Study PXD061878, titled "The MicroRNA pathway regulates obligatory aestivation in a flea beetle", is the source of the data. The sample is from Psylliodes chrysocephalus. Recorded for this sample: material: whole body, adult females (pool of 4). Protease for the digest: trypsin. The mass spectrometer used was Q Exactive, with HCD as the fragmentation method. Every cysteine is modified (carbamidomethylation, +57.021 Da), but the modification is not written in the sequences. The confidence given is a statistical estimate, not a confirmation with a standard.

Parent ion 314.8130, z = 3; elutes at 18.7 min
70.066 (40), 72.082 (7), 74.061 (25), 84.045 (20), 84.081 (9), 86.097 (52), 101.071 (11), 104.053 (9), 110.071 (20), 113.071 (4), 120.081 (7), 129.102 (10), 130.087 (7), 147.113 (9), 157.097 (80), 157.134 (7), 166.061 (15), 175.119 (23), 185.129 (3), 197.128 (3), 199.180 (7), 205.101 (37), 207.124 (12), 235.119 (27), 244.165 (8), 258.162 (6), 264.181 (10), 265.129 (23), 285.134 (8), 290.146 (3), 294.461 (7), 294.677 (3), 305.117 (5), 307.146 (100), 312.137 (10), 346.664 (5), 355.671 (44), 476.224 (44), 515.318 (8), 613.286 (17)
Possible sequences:
1. TMPHWDR (confidence 0.99)
Elemental formula: C41H59N13O11S
Calculated mass: 941.4178 Da
Precursor mass error: -0.6 ppm
Matched intensity: 56%
Bond coverage: 5 of 6
Organism: Psylliodes chrysocephalus
Neutral mass: 941.417 Da
Order taken from the database: T1-M2
Marked peaks:
70.066 40 Imm-P
72.082 7 ?
74.061 25 a1
84.045 20 ?
84.081 9 ?
86.097 52 ?
101.071 11 ?
104.053 9 Imm-M
110.071 20 Imm-H
113.071 4 ?
120.081 7 ?
129.102 10 ?
130.087 7 ?
147.113 9 ?
157.097 80 ?
157.134 7 ?
166.061 15 ?
175.119 23 y1
185.129 3 ?
197.128 3 ?
199.180 7 ?
205.101 37 a2
207.124 12 internal-PH-CO
235.119 27 internal-PH
244.165 8 ?
258.162 6 ?
264.181 10 ?
265.129 23 ?
285.134 8 ?
290.146 3 y2
294.461 7 ?
294.677 3 ?
305.117 5 ?
307.146 100 y4++
312.137 10 b3-H2O
346.664 5 y5-H2O++
355.671 44 y5++
476.224 44 y3
515.318 8 ?
613.286 17 y4